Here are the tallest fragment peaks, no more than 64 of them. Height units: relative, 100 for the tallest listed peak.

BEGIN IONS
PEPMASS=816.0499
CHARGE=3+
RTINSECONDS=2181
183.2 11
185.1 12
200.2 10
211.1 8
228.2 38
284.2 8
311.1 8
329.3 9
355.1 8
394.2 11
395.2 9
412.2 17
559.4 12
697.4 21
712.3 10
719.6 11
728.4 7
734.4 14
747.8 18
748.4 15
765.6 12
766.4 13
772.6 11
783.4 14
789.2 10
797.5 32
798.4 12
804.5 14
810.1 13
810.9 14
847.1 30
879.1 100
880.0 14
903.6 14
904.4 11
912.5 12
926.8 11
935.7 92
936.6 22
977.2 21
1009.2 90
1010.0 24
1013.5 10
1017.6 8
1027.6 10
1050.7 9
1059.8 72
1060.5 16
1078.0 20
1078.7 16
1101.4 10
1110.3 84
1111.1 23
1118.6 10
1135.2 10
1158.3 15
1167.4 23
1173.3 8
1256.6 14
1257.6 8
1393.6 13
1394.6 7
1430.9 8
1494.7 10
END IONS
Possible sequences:
  LNTTFIYVTHDQTEAM(ox)TMGTR	50%
  LNTTFIYVTHDQTEAMTM(ox)GTR	45%
Peaks accounted for under the best match: 712.3: y6+, 783.4: y7+, 912.5: y8+, 1013.5: y9+, 1256.6: y11+, 1393.6: y12+, 697.4: y12++, 1494.7: y13+, 747.8: y13++, 797.5: y14++, 879.1: y15++, 935.7: y16++, 1009.2: y17++, 1059.8: y18++, 1110.3: y19++, 1167.4: y20++, 228.2: b2+, 329.3: b3+, 766.4: y7-NH3+, 1158.3: y20-H2O++, 211.1: b2-NH3+, 311.1: b3-H2O+, 412.2: b4-H2O+, 559.4: b5-H2O+, 200.2: a2+, 810.1: parent-H2O+++, 1257.6: y11+ iso1, 1394.6: y12+ iso1

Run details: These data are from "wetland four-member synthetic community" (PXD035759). The sample: organism: Ruminiclostridium cellulolyticum + Desulfovibrio vulgaris + Methanospirillum hungatei + Methanosaeta concilii; strain: H10 + Hildenborough + JF-1 + GP6; material: cells (quad-culture cell pellet); medium: modified VM medium with 10 g/L cellulose. Proteins were digested with trypsin. The peptide ions were fragmented by HCD; the mass spectrometer was LTQ Orbitrap Elite. Low-resolution MS/MS; allow 0.5 m/z on fragment masses.